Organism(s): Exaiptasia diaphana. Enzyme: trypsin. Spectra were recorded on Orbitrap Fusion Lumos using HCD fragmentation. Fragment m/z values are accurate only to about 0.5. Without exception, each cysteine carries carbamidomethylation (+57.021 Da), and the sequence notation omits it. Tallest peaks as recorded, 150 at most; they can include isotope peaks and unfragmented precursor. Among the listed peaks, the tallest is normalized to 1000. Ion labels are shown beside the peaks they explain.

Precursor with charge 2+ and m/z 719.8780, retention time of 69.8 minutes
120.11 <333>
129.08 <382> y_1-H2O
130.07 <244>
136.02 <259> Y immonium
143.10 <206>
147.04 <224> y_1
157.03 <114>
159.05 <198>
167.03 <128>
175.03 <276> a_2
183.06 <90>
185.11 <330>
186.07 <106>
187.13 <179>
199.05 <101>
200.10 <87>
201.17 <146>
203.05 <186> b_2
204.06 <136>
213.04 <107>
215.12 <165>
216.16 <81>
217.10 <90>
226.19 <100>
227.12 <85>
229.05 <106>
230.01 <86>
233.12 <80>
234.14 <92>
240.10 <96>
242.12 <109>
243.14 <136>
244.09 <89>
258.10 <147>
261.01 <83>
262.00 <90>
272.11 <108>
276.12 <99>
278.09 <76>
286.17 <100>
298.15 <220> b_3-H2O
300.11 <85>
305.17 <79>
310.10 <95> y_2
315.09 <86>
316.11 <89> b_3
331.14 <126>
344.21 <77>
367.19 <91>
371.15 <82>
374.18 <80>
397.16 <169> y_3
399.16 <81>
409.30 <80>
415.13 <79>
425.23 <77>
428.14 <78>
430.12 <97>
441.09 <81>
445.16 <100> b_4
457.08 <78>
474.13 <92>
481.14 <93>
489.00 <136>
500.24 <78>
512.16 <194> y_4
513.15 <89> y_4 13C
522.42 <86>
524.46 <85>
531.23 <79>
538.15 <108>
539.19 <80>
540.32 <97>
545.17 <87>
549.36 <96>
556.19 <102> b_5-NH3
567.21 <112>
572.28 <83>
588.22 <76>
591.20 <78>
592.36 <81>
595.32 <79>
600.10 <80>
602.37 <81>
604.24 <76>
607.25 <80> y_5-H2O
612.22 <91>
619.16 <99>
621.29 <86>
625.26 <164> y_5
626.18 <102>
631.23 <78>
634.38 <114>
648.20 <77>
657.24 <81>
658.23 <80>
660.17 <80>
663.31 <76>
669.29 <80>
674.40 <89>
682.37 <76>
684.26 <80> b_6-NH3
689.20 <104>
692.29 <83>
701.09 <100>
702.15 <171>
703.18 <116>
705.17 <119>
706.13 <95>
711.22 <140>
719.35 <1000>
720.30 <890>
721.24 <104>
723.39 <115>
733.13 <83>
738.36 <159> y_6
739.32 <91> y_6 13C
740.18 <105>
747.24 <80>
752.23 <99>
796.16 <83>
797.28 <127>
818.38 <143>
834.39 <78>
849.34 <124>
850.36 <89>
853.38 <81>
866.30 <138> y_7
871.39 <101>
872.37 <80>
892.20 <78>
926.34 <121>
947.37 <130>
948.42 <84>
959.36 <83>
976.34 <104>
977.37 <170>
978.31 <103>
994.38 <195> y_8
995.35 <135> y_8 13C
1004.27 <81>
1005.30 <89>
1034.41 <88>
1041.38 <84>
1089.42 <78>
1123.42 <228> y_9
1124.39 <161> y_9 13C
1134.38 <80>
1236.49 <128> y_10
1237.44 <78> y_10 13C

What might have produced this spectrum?
* TTLEQQLLDSYK 99%

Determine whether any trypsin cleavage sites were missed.
Missed sites: 0.

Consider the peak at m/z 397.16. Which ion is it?
Peak at m/z 397.16, assigned y_3: the last 3 residues (SYK), charge 1+.

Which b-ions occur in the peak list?
b2, b3 and b4.

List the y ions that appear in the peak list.
y1, y2, y3, y4, y5, y6, y7, y8, y9 and y10.